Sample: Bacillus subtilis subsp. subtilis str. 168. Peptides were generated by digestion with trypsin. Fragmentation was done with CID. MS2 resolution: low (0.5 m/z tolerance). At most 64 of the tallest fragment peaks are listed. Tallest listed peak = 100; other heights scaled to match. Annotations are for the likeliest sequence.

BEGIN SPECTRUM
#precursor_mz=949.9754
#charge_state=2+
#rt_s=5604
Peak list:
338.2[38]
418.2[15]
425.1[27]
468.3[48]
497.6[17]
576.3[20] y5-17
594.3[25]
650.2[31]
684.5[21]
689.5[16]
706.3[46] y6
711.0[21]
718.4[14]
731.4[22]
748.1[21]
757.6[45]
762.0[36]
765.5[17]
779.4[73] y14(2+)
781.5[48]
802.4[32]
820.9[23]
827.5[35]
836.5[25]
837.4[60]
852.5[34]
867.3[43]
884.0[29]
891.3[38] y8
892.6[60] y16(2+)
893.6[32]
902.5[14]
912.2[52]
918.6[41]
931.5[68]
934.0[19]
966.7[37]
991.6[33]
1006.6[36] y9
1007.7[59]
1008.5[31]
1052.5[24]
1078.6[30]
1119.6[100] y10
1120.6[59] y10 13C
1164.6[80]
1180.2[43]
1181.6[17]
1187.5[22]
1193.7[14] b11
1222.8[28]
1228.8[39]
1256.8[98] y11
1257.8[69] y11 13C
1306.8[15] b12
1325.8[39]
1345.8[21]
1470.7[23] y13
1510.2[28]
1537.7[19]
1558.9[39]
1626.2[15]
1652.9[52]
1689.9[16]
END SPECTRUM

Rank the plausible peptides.
DLLSDVHLDNALTESTR (prob. 99%)

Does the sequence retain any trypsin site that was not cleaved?
None were missed.